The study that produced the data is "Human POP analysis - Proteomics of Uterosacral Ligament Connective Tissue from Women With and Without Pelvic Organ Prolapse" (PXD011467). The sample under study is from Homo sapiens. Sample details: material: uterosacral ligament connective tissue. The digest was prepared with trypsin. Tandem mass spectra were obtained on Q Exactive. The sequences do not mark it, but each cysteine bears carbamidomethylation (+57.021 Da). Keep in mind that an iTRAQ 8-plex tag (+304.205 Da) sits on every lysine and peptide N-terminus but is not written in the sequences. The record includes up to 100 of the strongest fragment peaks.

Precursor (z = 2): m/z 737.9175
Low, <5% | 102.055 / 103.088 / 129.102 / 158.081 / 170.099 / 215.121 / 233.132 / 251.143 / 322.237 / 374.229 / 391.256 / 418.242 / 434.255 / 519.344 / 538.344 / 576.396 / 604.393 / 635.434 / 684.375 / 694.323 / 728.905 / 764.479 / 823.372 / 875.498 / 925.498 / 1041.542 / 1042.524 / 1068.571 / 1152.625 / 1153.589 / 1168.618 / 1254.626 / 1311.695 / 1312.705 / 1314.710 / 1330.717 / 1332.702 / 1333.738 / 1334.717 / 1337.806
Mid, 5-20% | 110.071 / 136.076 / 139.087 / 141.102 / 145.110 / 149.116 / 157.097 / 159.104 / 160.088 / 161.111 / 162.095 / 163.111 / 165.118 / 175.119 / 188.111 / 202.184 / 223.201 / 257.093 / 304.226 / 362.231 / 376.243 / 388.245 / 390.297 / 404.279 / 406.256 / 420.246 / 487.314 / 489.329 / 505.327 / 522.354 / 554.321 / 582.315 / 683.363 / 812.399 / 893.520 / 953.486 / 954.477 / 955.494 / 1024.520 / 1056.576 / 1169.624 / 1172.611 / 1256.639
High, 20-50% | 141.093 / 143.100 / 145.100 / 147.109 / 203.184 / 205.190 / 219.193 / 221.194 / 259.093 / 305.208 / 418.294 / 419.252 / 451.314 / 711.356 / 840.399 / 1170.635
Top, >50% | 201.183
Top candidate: NYEEIAK
Confidence in the match: 0.99
Modified residues: only the fixed ones | Precursor mass error: -5.7 ppm | Explained intensity: 26% | Bonds covered: 6 of 6 | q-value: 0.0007 | Protein: Transmembrane emp24 domain-containing protein 10 (TMED10, P49755) | Precursor neutral mass: 1473.820 Da | Order not shown by the fragments: none
Identified fragments:
ion	m/z
b1	419.252
y1	451.314
b4	840.399
tag ion	305.208
b3	711.356
b5	953.486
y2	522.354
b2	582.315
a2	554.321
b6	1024.520
y2-NH3	505.327
imm(Y)	136.076
y6	1056.576
a3	683.363
y5	893.520
a4	812.399
y3	635.434
a1	391.256
y4	764.479
precursor-H2O++	728.905
b4-NH3	823.372
imm(E)	102.055
y4-NH3++	374.229
b3-NH3	694.323
y5-H2O	875.498